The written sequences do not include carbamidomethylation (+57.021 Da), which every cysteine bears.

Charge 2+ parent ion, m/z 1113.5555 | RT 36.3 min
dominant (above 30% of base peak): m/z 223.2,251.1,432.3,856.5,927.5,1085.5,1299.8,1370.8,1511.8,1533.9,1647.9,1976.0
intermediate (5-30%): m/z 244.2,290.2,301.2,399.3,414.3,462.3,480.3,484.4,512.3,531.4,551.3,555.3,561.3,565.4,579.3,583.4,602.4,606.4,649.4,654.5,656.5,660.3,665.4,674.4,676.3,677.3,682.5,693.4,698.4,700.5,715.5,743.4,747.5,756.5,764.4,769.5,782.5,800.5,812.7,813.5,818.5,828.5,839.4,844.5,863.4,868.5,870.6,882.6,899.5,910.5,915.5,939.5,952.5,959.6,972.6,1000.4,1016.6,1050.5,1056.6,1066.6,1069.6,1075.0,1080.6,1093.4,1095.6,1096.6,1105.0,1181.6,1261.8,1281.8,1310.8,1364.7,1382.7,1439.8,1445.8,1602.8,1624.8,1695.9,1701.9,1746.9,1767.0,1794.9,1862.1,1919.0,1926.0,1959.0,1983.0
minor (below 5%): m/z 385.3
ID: HIGGDVNYAWPTAEIAVMGPK - 0.99
Modifications: none
Chemical formula: C101H152N26O29S
Error: +1.1 ppm
Matched intensity: 73%
Backbone bonds with an ion: 17 of 20
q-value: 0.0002
Assignments: 1299.8 (y12), 1976.0 (y19), 927.5 (b9), 1370.8 (y13), 432.3 (y4), 223.2 (a2), 856.5 (b8), 1085.5 (a10), 251.1 (b2), 1647.9 (y15), 1533.9 (y14), 1511.8 (b14), 301.2 (y3), 602.4 (y6), 693.4 (b7), 1095.6 (y11-18 or b10-18), 480.3 (b5), 531.4 (y5), 1794.9 (b17), 1695.9 (b16), 579.3 (b6), 1746.9 (y16), 715.5 (y7), 899.5 (a9), 828.5 (a8), 844.5 (y8), 1926.0 (b18), 915.5 (y9), 1624.8 (b15), 244.2 (y2), 910.5 (b9-17), 756.5 (b14^2+), 551.3 (a6), 1983.0 (b19), 1919.0 (y18), 1016.6 (y10), 1382.7 (b13), 839.4 (b8-17), 462.3 (b5-18), 1959.0 (y19-17), 665.4 (a7), 1281.8 (y12-18), 676.3 (b7-17), 698.4 (y7-17), 414.3 (y4-18), 1767.0 (a17), 561.3 (b6-18), 290.2 (b3-18), 1364.7 (b13-18), 1862.1 (y17)

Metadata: Proteolytic enzyme: trypsin. Data were collected on Orbitrap Fusion Lumos. Fragments were measured at unit resolution, so match them within 0.5 m/z.